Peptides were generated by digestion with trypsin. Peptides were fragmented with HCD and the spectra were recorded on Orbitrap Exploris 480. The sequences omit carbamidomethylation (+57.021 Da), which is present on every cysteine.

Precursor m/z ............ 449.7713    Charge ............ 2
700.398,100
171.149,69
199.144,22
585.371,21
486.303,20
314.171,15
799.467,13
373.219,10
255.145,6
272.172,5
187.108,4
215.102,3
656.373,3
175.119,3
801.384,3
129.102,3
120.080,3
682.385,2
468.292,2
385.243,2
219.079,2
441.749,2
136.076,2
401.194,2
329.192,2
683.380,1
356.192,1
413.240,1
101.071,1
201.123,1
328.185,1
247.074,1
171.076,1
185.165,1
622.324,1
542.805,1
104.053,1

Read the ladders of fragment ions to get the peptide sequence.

Precursor at m/z 449.7713 and 2+, hence neutral mass 897.528 Da.

The y ladder begins at 19.018 (water plus a proton) and is read from the C-terminus:
y1 175.119: +156.101 = R
y2 272.172: +97.053 = P
y3 373.219: +101.047 = T
y4 486.303: +113.084 = L/I
y5 585.371: +99.068 = V
y6 700.398: +115.027 = D
y7 799.467: +99.069 = V
MH+ minus the last y ion: 99.07 = V

The b-ion series, read from the N-terminus, with a start of 1.007 (one proton):
b2 199.144: +198.137 = maybe V + V
b3 314.171: +115.027 = D
b4 413.240: +99.069 = V

Peptide match VVDVLTPR; calc. mass 897.528 Da. The mass differences alone cannot distinguish L from I.

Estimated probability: 0.99
Labelled peaks: 700.398 = y6; 171.149 = a2; 199.144 = b2; 585.371 = y5; 486.303 = y4; 314.171 = b3; 799.467 = y7; 373.219 = y3; 255.145 = y2-NH3; 272.172 = y2; 187.108 = internal-VD-CO; 215.102 = internal-VD; 175.119 = y1; 682.385 = y6-H2O; 468.292 = y4-H2O; 385.243 = a4; 356.192 = y3-NH3; 413.240 = b4; 328.185 = internal-DVL